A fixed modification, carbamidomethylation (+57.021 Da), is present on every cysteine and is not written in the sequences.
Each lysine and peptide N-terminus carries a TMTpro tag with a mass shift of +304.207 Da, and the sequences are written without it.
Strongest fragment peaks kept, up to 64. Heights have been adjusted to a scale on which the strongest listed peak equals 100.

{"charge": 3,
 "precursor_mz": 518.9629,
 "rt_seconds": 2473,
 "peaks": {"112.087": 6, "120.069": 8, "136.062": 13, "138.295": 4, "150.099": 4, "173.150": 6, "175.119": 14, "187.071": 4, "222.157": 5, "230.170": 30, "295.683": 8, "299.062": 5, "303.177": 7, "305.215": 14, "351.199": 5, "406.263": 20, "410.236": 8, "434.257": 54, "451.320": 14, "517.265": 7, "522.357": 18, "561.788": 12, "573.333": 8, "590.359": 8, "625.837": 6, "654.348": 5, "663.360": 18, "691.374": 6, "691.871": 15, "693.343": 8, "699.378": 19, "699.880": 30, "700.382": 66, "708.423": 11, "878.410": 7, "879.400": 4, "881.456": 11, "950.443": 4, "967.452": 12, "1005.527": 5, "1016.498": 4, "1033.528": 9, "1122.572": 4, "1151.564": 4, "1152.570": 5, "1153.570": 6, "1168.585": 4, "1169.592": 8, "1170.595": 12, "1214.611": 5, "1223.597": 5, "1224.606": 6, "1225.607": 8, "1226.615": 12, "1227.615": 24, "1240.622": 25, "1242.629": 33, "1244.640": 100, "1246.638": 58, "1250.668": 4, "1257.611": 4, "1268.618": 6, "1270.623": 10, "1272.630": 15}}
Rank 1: ERQEGEAK, 99%
Modified residues: only the fixed ones | Error: +0.6 ppm | Bond coverage: 5 of 7 | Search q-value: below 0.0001 | Protein: DNA repair protein RAD50 (RAD50, Q92878) | Location: 402-409 | Order not fixed by the main ion series: Q3-E4, G5-E6
Peak identities: y1 = 451.320, y2 = 522.357, y4 = 708.423, b1 = 434.257, b2 = 590.359, b2^2 = 295.683, b6 = 1033.528, b6^2 = 517.265, b2-NH3 = 573.333, b3-NH3^2 = 351.199, b6-NH3 = 1016.498, a1 = 406.263, a6 = 1005.527, imm(R-NH3) = 112.087, whole tag = 305.215

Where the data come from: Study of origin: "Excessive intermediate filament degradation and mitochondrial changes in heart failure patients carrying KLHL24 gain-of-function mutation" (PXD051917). The sample analysed here came from Homo sapiens. Enzyme: trypsin. Recorded with HCD fragmentation (instrument: Orbitrap Exploris 480).